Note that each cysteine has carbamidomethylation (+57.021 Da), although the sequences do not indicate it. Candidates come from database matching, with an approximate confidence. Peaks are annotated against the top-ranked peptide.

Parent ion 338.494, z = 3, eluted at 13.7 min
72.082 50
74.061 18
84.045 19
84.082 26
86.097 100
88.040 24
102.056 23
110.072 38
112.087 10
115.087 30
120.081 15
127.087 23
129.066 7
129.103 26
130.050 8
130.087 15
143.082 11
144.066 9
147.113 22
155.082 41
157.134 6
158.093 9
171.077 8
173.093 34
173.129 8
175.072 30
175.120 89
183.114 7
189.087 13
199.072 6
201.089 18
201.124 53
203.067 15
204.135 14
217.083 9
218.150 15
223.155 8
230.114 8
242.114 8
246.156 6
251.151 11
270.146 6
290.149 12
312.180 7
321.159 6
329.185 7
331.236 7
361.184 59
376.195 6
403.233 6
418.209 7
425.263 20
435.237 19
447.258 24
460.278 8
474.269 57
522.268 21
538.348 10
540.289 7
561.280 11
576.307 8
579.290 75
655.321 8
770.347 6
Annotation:
y1 +R: 175.120
y2 +H: 312.180
y3 +L: 425.263
y4 +D: 540.289
y5 +D: 655.321
y6 +D: 770.347
b2 +AA: 143.082
y1-NH3: 158.093
a2: 115.087
immonium T: 74.061
immonium L/I: 86.097
immonium D: 88.040
immonium H: 110.072
immonium R-NH3: 112.087
Interpretation: AATDDDLHR
Confidence in the match: very high, 99%
Modifications: none; Monoisotopic mass: 1012.4574 Da; Explained intensity: 29%; Protein match: Histone deacetylase complex subunit SAP130 (SAP130, Q9H0E3); Location: 982-990; Taxon: Homo sapiens; Order not fixed by the main ion series: none

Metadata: The sample analysed here came from Homo sapiens. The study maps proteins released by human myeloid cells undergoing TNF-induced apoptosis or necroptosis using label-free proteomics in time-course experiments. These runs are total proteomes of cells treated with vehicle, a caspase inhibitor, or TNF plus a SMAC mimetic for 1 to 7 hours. The proteins had been digested by trypsin. How were the ions fragmented? By HCD.